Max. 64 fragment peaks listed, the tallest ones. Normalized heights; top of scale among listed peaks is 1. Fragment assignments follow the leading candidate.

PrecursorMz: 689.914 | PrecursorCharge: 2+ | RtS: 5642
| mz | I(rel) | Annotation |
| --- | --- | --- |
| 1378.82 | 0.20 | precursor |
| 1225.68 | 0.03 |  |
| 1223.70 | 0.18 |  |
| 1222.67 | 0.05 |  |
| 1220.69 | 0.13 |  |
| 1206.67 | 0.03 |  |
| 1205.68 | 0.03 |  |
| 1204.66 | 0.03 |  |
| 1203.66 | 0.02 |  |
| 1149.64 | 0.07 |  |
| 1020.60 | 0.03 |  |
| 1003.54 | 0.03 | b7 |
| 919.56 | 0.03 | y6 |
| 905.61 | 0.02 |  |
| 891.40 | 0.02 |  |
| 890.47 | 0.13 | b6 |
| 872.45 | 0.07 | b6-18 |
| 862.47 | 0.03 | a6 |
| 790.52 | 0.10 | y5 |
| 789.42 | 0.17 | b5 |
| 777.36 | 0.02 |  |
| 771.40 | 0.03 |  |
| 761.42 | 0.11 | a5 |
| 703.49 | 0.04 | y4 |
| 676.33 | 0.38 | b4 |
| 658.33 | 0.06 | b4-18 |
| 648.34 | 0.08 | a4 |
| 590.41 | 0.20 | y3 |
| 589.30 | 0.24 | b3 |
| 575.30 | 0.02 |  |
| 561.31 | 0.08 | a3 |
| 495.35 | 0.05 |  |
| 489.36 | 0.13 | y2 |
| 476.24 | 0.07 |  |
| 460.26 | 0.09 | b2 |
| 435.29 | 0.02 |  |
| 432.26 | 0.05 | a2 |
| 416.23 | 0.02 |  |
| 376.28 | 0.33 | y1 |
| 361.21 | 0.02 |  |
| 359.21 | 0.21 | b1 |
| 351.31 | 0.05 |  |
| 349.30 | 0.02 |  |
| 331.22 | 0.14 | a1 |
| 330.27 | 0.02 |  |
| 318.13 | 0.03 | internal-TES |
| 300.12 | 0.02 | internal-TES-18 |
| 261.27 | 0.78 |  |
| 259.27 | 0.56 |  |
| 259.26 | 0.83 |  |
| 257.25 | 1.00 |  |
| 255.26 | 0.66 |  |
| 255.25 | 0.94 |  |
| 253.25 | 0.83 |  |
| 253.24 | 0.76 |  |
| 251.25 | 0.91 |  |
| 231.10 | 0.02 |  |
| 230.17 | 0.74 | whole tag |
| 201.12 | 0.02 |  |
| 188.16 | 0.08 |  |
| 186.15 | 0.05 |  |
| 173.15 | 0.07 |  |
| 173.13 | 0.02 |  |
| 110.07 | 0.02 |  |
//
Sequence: [+229.1629]-ETESITLK[+229.1629], probability 0.99
Monoisotopic mass: 1377.8121 Da; Cleavages seen: 7 of 7; Protein: Obscurin-RhoGEF (MGAL_10B050380, A0A8B6D3Z8); Residues: 2064-2071; Organism: Mytilus galloprovincialis; Measured neutral mass: 1377.813 Da; Residues whose order the peaks leave open: none

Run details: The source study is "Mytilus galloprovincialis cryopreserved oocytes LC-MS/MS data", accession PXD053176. In terms of species, the sample is from Mytilus galloprovincialis. Sample conditions: material: oocytes; multiplexed conditions: seawater control, DMSO 1.5 M, ethylene glycol 1.5 M, each cryoprotectant with flash freezing or monitored slow freezing; fraction: 4. enzyme=trypsin. Acquisition instrument: LTQ Orbitrap Elite.